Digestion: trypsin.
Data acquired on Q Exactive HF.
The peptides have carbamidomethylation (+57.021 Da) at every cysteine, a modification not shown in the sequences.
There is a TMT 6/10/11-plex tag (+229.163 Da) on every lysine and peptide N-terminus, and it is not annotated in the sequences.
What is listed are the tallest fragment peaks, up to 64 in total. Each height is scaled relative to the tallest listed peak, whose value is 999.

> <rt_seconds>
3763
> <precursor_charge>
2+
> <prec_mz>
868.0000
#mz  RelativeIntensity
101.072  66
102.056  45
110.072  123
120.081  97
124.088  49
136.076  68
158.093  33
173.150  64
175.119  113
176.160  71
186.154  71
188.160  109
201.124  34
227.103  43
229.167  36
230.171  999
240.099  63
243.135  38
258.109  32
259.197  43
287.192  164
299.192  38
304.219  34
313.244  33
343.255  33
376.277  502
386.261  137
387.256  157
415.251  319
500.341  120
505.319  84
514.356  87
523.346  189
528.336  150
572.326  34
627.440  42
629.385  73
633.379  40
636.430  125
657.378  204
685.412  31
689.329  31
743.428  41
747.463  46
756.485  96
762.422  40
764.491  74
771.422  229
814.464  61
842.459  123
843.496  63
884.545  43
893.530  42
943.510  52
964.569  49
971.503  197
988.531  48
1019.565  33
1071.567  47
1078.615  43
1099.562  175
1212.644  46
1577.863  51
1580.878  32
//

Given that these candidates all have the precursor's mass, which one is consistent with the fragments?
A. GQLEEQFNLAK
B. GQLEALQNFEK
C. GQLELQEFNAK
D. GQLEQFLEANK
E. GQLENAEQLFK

E

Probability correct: 0.99
Labelled peaks: y1 (376.277); y2 (523.346); y3 (636.430); y4 (764.491); y5 (893.530); y6 (964.569); y7 (1078.615); b1 (287.192); b2 (415.251); b3 (528.336); b4 (657.378); b5 (771.422); b6 (842.459); b7 (971.503); b8 (1099.562); b9 (1212.644); y4-NH3 (747.463); a1 (259.197); a2 (387.256); a3 (500.341); a4 (629.385); a5 (743.428); a6 (814.464); a7 (943.510); a8 (1071.567); int(EQ-H2O) (240.099); int(LE) (243.135); int(EQ) (258.109); Q immonium (101.072); E immonium (102.056); F immonium (120.081); tag ion (230.171)